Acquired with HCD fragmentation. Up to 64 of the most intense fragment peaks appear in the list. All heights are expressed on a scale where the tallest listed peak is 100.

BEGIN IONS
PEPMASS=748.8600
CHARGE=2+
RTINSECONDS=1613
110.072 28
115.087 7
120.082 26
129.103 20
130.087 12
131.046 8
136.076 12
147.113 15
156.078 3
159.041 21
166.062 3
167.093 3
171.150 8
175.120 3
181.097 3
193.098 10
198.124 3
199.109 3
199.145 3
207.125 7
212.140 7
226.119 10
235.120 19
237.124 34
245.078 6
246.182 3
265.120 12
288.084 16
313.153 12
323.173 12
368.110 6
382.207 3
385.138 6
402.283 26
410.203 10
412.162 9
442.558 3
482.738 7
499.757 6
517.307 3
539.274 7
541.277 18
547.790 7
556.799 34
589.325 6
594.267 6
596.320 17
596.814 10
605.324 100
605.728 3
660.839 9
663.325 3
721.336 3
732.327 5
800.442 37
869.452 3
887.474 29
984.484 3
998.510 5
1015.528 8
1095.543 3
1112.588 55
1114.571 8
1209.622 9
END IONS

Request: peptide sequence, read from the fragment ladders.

Precursor (2+) at m/z 748.8600: neutral mass 1495.705 Da.

y fragments, read from the C-terminus, starting with one water and one proton (19.018):
y1 147.113: +128.095 = K
y2 246.182: +99.069 = V
y3 402.283: +156.101 = R
y4 517.307: +115.024 = D
y6 800.442: +283.135 = a gap that fits P + W (order open)
y7 887.474: +87.032 = S
y8 1015.528: +128.054 = Q
y9 1112.588: +97.060 = P
From the end of the y ladder to the whole peptide (MH+): 384.12 = residues left unassigned

b ions: N-terminus first, starting mass one proton (1.007):
b1 159.041: +158.034 = D with the terminal +43.01
b2 288.084: +129.043 = E
b3 385.138: +97.054 = P

Reading, N- to C-terminus: (+43.01)-DEPPQS[gap 283.135]DRVK (unresolved stretches are given as masses).

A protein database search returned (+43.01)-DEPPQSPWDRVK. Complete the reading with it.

283.135 Da is PW, whose residues add up to 283.132.
Whole peptide: calculated 1495.706 Da, measured 1495.705.

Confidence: 0.99
Explained peaks: 147.113 is y1, 246.182 is y2, 402.283 is y3, 517.307 is y4, 800.442 is y6, 887.474 is y7, 1015.528 is y8, 1112.588 is y9, 556.799 is y9 2+, 605.324 is y10 2+, 159.041 is b1, 288.084 is b2, 385.138 is b3, 129.103 is y1-H2O, 130.087 is y1-NH3, 998.510 is y8-NH3, 499.757 is y8-NH3 2+, 547.790 is y9-H2O 2+, 596.320 is y10-H2O 2+, 596.814 is y10-NH3 2+, 660.839 is y11-H2O 2+, 131.046 is a1, 198.124 is internal PQ-CO, 226.119 is internal PQ, 313.153 is internal PQS, 323.173 is internal PPQ, 410.203 is internal PPQS